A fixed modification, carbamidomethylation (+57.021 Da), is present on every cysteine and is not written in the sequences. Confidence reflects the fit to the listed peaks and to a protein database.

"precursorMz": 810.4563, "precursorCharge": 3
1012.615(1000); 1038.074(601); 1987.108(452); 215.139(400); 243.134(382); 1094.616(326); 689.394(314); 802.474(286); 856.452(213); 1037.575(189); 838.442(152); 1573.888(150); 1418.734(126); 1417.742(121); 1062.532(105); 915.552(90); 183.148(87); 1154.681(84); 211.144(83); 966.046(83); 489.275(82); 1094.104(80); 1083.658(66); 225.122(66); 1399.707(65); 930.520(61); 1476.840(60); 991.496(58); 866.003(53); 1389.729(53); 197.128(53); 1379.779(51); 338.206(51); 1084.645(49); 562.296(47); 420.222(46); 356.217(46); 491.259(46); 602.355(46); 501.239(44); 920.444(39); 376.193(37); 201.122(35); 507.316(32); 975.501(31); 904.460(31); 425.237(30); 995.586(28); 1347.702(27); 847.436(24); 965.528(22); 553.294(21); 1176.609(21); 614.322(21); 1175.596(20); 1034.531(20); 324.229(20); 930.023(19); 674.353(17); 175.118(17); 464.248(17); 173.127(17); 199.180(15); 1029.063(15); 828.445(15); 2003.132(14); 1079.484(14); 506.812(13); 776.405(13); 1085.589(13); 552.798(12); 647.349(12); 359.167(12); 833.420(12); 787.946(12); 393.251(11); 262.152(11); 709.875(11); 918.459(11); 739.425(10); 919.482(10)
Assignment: ELLSGAERPPPQAAPLLSILNSR
Certainty: near certain, 99%
Precursor error: +1.3 ppm; Bond coverage: 19 of 22; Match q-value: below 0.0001; Source protein: SH3 domain-containing protein (SMACR_06315, A0A8S9A014); Organism: Sordaria macrospora; Observed mass: 2428.347 Da; Stretches of unproven order: E1-L2, E7-R8, P11-Q12
Matched peaks: y1 at 175.118, y2 at 262.152, y3 at 376.193, y4 at 489.275, y5 at 602.355, y6 at 689.394, y7 at 802.474, y8 at 915.552, y9 at 1012.615, y9²⁺ at 506.812, y10 at 1083.658, y11 at 1154.681, y13 at 1379.779, y14 at 1476.840, y15 at 1573.888, y17²⁺ at 930.023, y18²⁺ at 965.528, y19 at 1987.108, y20²⁺ at 1037.575, y21²⁺ at 1094.104, b2 at 243.134, b3 at 356.217, b8 at 856.452, b14 at 1417.742, y3-NH3 at 359.167, y9-NH3 at 995.586, y20-NH3²⁺ at 1029.063, y21-NH3²⁺ at 1085.589, b2-H2O at 225.122, b3-H2O at 338.206, b4-H2O at 425.237, b6-H2O at 553.294, b8-H2O at 838.442, b8-NH3²⁺ at 420.222, b14-H2O at 1399.707, a2 at 215.139, int(LS-CO) at 173.127, int(PL-CO) at 183.148, int(LS) at 201.122, int(PL) at 211.144, int(PLL) at 324.229, int(PPPQA) at 491.259, int(PPPQAA) at 562.296, b14 iso1 at 1418.734

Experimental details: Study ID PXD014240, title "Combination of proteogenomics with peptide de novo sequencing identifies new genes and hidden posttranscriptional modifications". The analysed material came from Sordaria macrospora. Experimental condition: strain: R19027 (wild type); genotype: wild type; genome: PRJNA391581; material: mycelium; time: 7 days; medium: BMM liquid medium; method: trypsin digestion, pH 8. Enzyme used for proteolysis: trypsin.